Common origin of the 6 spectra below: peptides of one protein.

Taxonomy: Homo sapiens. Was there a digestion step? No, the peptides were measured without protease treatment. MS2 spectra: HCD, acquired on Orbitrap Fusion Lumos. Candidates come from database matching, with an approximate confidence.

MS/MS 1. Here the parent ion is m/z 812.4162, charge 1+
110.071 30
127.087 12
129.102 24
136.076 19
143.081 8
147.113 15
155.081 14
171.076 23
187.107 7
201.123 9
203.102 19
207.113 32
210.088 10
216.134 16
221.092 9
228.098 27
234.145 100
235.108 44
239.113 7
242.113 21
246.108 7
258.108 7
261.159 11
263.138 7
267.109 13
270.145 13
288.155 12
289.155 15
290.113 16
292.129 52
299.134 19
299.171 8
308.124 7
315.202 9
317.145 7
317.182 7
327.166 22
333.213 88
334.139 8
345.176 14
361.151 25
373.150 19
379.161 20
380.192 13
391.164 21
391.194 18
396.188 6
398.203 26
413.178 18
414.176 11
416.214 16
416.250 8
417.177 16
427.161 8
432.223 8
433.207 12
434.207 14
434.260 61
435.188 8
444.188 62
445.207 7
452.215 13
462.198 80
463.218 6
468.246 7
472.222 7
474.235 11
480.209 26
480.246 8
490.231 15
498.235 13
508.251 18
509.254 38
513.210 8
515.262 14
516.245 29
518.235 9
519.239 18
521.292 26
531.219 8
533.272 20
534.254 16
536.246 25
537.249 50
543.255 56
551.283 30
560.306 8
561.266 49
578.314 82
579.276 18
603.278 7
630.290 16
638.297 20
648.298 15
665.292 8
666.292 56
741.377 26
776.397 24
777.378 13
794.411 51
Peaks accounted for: y1 (147.113); y2 (234.145); y3 (333.213); y4 (434.260); y5 (521.292); y6 (578.314); y7 (741.377); b2 (235.108); b3 (292.129); b4 (379.161); b5 (480.209); b6 (579.276); y1-H2O (129.102); y2-H2O (216.134); y3-H2O (315.202); y4-H2O (416.250); y6-H2O (560.306); b4-H2O (361.151); b5-H2O (462.198); b6-H2O (561.266); b7-H2O (648.298); a2 (207.113); a5 (452.215); a6 (551.283); parent-H2O (794.411); GST-H2O internal (228.098); GST internal (246.108); STV-H2O internal (270.145); STV internal (288.155); YGS-H2O internal (290.113); YGS internal (308.124); GSTV internal (345.176); immonium Y (136.076)
Peptide call: AYGSTVSK
Confidence in the match: 99%
Close rivals: none

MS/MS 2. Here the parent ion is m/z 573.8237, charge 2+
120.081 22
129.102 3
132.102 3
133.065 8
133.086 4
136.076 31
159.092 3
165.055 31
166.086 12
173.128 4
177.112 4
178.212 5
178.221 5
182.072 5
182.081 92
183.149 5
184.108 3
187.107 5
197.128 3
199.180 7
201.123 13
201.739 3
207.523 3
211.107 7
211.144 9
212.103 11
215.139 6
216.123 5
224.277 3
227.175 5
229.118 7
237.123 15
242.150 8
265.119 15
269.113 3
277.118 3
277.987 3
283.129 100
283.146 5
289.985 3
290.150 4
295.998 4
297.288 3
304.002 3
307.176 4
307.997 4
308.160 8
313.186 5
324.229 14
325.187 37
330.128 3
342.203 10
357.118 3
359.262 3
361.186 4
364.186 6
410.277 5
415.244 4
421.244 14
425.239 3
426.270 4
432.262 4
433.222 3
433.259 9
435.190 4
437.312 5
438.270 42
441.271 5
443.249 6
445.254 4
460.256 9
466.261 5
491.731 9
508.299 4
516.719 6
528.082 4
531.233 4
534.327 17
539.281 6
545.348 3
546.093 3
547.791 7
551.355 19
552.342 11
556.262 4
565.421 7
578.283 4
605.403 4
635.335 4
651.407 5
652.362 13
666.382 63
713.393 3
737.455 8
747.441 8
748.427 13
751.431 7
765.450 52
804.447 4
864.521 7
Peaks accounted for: y1 (182.081); y2 (283.129); b2 (212.103); b3 (325.187); b4 (438.270); b5 (551.355); b6 (666.382); b7 (765.450); b8 (864.521); y2-H2O (265.119); y3-H2O (364.186); y5-H2O (578.283); y7-H2O (804.447); b3-H2O (307.176); b3-NH3 (308.160); b4-NH3 (421.244); b5-NH3 (534.327); b7-H2O (747.441); b7-NH3 (748.427); a2 (184.108); a4 (410.277); a7 (737.455); VT-CO internal (173.128); PL-CO internal (183.149); LL-CO internal (199.180); VT internal (201.123); PL internal (211.144); LL internal (227.175); ID internal (229.118); PLL internal (324.229); LID internal (342.203); PLLI internal (437.312); LIDV internal (441.271); PLLID internal (552.342); PLLIDV internal (651.407); immonium Y (136.076)
Peptide call: NPLLIDVVTY
Confidence in the match: 99%
Close rivals: none

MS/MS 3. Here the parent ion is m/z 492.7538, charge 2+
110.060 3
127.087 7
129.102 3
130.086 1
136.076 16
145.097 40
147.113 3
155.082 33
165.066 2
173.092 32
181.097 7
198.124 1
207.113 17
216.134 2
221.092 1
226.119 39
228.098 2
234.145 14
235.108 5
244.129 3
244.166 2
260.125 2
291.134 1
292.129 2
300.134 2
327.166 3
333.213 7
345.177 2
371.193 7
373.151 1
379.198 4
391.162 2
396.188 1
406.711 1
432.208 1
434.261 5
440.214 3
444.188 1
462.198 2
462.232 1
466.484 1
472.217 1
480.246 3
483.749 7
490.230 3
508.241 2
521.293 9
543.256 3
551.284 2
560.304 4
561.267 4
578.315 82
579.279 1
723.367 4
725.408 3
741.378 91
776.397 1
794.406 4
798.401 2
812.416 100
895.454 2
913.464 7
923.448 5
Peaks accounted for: y1 (147.113); y2 (234.145); y3 (333.213); y4 (434.261); y5 (521.293); y6 (578.315); y7 (741.378); y7^2 (371.193); y8 (812.416); y8^2 (406.711); y9 (913.464); b2 (173.092); b3 (244.129); y1-H2O (129.102); y1-NH3 (130.086); y6-H2O (560.304); y7-H2O (723.367); y8-H2O (794.406); y9-H2O (895.454); b2-H2O (155.082); b3-H2O (226.119); a2 (145.097); a3 (216.134); parent-H2O^2 (483.749); AY-CO internal (207.113); YG internal (221.092); AY internal (235.108); AYG internal (292.129); GSTV internal (345.177); immonium Y (136.076)
Peptide call: ATAYGSTVSK
Confidence in the match: 99%
Close rivals: none

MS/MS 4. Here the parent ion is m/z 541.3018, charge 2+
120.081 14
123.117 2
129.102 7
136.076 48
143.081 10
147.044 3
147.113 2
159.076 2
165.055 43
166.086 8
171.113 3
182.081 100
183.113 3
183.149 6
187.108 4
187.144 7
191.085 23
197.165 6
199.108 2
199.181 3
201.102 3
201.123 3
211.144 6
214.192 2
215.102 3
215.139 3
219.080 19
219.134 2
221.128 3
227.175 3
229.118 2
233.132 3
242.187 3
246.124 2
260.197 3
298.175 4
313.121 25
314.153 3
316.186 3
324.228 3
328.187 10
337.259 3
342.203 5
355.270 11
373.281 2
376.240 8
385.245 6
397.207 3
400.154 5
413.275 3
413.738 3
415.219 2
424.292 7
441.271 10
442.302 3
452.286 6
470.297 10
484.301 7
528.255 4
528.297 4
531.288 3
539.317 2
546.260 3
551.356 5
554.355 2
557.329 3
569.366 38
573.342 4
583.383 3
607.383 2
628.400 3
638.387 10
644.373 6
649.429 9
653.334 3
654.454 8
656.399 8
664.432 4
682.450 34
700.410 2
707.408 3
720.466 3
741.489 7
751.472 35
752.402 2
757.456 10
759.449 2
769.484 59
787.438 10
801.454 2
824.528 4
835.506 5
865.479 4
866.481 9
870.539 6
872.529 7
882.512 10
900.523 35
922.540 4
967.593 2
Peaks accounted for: y1 (182.081); y2 (313.121); y3 (400.154); b2 (242.187); b3 (355.270); b4 (470.297); b5 (569.366); b6 (682.450); b7 (769.484); b7^2 (385.245); b8 (900.523); b3-H2O (337.259); b4-H2O (452.286); b5-H2O (551.356); b7-H2O (751.472); b7-H2O^2 (376.240); b8-H2O (882.512); a2 (214.192); a4 (442.302); a6 (654.454); a7 (741.489); a8 (872.529); IS-H2O internal (183.113); DV-CO internal (187.108); SM-CO internal (191.085); LI-CO internal (199.181); IS internal (201.123); DV internal (215.102); SM internal (219.080); LI internal (227.175); ID internal (229.118); IDV internal (328.187); LID internal (342.203); DVIS internal (415.219); LIDV internal (441.271); immonium Y (136.076)
Peptide call: KLIDVISMY
Confidence in the match: 99%
Close rivals: none

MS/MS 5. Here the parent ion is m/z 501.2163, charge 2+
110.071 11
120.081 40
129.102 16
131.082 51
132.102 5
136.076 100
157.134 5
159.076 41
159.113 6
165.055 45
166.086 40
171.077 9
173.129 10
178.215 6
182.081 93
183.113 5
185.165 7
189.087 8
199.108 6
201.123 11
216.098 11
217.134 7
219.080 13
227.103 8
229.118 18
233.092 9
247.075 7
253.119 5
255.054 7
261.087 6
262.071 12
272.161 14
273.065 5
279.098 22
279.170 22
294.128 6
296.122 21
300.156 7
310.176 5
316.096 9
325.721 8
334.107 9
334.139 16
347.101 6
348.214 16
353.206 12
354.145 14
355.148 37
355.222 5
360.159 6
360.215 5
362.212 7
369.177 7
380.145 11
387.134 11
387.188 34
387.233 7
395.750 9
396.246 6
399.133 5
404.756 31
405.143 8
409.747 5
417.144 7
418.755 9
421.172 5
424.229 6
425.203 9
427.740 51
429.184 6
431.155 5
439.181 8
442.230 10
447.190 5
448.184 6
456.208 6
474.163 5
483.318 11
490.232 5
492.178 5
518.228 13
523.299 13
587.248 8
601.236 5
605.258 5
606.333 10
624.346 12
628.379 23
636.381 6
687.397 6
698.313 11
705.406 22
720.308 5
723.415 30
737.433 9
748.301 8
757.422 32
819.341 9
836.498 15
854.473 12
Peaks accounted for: y1 (182.081); y2 (296.122); b2 (159.076); b3 (272.161); b4 (387.188); b5 (518.228); b6 (605.258); y2-NH3 (279.098); y3-NH3 (380.145); b4-H2O (369.177); b6-H2O (587.248); a2 (131.082); a5 (490.232); AID internal (300.156); DMS-H2O internal (316.096); DMS internal (334.107); IDM internal (360.159); IDMS internal (447.190); immonium Y (136.076)
Peptide call: SAIDMSTNY
Confidence in the match: 99%
Close rivals: none

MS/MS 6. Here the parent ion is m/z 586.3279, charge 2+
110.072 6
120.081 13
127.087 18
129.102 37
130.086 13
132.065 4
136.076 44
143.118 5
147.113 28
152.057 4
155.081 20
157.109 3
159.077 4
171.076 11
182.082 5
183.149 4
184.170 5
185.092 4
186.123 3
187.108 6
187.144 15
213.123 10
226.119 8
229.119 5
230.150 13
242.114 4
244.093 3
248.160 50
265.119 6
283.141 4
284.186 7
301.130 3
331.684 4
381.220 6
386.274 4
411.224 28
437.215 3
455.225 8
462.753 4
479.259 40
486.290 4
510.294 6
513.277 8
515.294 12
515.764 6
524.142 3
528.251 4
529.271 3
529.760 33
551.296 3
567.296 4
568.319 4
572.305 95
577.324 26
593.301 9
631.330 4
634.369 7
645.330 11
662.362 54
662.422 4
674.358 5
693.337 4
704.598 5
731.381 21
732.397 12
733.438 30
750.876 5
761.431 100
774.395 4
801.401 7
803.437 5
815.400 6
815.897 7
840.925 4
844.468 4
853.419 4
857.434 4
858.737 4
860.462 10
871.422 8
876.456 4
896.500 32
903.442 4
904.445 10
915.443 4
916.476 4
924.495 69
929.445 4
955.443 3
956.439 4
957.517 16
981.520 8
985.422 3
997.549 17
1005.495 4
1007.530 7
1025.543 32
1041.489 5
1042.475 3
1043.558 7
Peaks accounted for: y1 (147.113); y2 (248.160); y3 (411.224); y4 (510.294); y8 (916.476); b5 (515.294); b6 (662.362); b6^2 (331.684); b7 (761.431); b7^2 (381.220); b8 (924.495); b8^2 (462.753); b9 (1025.543); b9^2 (513.277); y1-H2O (129.102); y1-NH3 (130.086); y2-H2O (230.150); b6-NH3 (645.330); b9-H2O (1007.530); a6 (634.369); a7 (733.438); a8 (896.500); a9 (997.549); parent-H2O^2 (577.324); VS internal (187.108); YT internal (265.119); immonium F (120.081); immonium Y (136.076)
Peptide call: RVSTAFVYTK
Confidence in the match: 99%
Close rivals: none

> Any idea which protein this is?
Apolipoprotein B-100 (APOB, P04114).